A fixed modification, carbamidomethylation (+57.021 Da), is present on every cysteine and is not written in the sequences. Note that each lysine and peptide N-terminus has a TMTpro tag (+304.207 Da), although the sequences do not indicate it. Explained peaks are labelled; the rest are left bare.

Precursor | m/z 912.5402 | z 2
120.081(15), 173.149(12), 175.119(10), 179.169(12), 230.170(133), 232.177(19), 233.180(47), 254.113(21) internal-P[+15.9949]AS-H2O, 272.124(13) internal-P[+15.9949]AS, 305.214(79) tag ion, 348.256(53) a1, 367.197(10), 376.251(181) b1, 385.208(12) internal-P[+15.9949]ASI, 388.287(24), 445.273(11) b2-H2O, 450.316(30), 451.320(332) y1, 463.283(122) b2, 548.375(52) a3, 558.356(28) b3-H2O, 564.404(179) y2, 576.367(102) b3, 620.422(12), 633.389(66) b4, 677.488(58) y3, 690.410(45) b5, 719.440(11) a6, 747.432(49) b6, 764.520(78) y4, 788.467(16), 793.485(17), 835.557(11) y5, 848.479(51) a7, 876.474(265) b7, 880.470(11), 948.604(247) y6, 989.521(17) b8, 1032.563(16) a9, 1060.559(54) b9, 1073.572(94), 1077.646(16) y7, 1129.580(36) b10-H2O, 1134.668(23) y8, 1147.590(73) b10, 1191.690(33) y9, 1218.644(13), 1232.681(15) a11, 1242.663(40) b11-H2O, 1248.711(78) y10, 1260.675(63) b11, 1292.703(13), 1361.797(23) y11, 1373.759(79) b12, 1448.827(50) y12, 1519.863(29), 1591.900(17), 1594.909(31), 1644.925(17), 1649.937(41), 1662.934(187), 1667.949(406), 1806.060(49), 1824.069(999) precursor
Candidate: ASLGGGEP[+15.9949]ASIIK (prob. 90%)
Molecular formula: C68[13C]14H140N16[15N]4O25
Intensity explained: 74%
Protein match: Nidogen-1 (NID1, A0A9F2R418)
Protein positions: 1005-1017
Neutral mass: 1823.066 Da

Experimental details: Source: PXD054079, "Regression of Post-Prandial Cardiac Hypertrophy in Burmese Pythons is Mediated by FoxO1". The specimen is from Python bivittatus. Conditions of this sample: material: heart ventricle tissue; mixed: pooled feeding timepoints (TMT multiplex). Digestion protease: trypsin. Mass spectrometer used: Q Exactive HF-X. Fragments with a clear isotope pattern were recalculated as singly charged ions.